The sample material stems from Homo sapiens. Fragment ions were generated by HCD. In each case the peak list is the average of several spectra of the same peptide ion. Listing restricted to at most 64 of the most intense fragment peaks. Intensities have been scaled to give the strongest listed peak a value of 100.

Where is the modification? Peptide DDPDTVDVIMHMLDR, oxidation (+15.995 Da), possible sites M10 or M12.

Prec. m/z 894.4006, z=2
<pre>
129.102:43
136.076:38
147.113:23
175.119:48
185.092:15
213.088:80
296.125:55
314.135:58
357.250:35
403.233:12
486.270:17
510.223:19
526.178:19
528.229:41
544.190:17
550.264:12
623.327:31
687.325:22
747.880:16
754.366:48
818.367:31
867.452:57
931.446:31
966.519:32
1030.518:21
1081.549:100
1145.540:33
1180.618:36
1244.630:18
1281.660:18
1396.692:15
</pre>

The modified site is M12, giving DDPDTVDVIMHM[Oxidation]LDR. y4 at 550.264 and y5 at 687.325 can be matched with the modification on M12, but not with it on M10.

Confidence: 98%
Peaks accounted for: 175.119 [y1]; 296.125 [int. PDT-H2O]; 314.135 [int. PDT]; 403.233 [y3]; 486.270 [y4-CH4SO]; 526.178 [b5-H2O]; 528.229 [int. PDTVD]; 544.190 [b5]; 550.264 [y4]; 623.327 [y5-CH4SO]; 687.325 [y5]; 754.366 [y6-CH4SO]; 818.367 [y6]; 867.452 [y7-CH4SO]; 931.446 [y7]; 966.519 [y8-CH4SO]; 1030.518 [y8]; 1081.549 [y9-CH4SO]; 1145.540 [y9]; 1180.618 [y10-CH4SO]; 1244.630 [y10]; 1281.660 [y11-CH4SO]; 1396.692 [y12-CH4SO]